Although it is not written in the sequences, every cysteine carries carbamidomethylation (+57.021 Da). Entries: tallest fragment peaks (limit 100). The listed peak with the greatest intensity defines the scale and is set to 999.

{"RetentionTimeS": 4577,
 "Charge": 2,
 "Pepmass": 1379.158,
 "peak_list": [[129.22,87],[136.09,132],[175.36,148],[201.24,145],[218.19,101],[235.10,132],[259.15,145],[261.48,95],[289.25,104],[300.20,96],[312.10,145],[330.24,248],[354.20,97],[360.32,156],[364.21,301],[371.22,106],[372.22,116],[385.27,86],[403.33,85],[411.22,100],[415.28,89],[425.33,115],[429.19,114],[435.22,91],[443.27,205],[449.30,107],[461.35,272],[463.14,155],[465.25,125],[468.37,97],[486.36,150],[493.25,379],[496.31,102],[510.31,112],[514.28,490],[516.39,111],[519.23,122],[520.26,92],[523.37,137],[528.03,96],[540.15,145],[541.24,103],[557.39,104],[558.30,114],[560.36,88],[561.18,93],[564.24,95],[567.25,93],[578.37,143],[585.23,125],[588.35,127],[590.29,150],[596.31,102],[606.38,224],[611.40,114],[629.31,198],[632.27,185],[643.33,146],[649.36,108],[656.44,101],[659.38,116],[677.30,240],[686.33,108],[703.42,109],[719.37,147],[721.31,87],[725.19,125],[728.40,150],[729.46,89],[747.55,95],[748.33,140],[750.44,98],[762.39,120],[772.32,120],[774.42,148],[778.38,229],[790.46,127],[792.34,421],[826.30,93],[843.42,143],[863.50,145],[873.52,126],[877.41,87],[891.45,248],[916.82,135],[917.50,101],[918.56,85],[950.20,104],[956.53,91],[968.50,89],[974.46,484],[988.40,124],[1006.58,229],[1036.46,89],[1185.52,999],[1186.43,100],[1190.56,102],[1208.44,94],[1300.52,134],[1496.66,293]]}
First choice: YAEELADVDLAAPVDPNPSAEETAAAK, very high
Elemental formula: C119H185N29O46
Bonds covered: 21 of 26
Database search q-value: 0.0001
Protein: Uncharacterized protein (SPN3US_0109, G5DEK2)
Protein positions: 113-139
Neutral mass: 2756.301 Da
Fragment ions:
218.19	y2
235.10	b2
289.25	y3
360.32	y4
364.21	b3
443.27	y5-H2O
461.35	y5
465.25	a4
493.25	b4
578.37	a5
588.35	b5-H2O
590.29	y6
606.38	b5
649.36	a6
659.38	b6-H2O
677.30	b6
719.37	y7
774.42	b7-H2O
790.46	y8
792.34	b7
863.50	a8
873.52	b8-H2O
877.41	y9
891.45	b8
956.53	y10-H2O
974.46	y10
988.40	b9-H2O
1006.58	b9
1185.52	y12
1186.43	y12 M+1
1190.56	b11
1300.52	y13
1496.66	y15

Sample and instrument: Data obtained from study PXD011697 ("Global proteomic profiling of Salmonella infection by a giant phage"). Taxon: Salmonella phage SPN3US. Experimental condition: material: cells; medium: M9CA medium with glucose. The protease used was trypsin. Analysis was carried out on Orbitrap Fusion Lumos. Fragment tolerance: 0.5 m/z.